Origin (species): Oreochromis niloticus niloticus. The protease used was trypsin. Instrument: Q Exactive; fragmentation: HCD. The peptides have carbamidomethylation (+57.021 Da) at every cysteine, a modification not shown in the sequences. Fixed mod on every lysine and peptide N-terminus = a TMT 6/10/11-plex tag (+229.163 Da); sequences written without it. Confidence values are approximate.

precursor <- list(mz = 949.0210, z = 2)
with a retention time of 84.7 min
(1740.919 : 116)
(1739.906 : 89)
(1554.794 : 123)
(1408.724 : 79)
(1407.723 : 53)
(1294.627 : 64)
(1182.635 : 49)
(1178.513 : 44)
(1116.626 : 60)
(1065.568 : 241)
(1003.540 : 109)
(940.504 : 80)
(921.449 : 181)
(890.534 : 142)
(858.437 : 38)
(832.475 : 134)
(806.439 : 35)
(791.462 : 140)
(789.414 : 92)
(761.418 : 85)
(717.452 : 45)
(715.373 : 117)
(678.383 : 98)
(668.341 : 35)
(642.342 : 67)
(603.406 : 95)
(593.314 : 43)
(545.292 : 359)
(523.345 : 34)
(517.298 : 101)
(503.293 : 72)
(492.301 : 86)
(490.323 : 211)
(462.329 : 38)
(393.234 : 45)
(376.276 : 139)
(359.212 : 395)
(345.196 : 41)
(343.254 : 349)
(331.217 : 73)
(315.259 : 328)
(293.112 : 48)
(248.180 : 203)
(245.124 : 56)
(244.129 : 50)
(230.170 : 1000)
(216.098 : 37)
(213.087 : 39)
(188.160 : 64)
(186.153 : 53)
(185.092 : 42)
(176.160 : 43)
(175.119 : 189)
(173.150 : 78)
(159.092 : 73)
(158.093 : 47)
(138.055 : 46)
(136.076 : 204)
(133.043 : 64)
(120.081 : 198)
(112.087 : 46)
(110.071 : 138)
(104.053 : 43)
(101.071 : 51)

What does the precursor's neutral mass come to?
By the relation M = (m/z − 1.00728) × 2, M is 1896.027 Da.

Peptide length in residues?
Its length is 15 residues.

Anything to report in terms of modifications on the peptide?
Negative.

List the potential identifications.
IFLNDGNILTTGFSR
Posterior probability: 0.99

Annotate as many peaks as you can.
112.087 is imm R-NH3, 120.081 is imm F, 158.093 is y1-NH3, 175.119 is y1, 230.170 is tag ion, 245.124 is y2-NH3, 315.259 is a1, 343.254 is b1, 462.329 is a2, 490.323 is b2, 603.406 is b3, 668.341 is y6, 717.452 is b4, 832.475 is b5, 940.504 is precursor-NH3++, 1003.540 is b7, 1065.568 is y10, 1116.626 is b8, 1294.627 is y12, 1407.723 is y13, 1408.724 is y13 13C, 1554.794 is y14

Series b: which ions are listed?
b1, b2, b3, b4, b5, b7 and b8.

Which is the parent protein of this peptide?
Coronin (CORO1C, A0A669B2Y9), residues 226 to 240.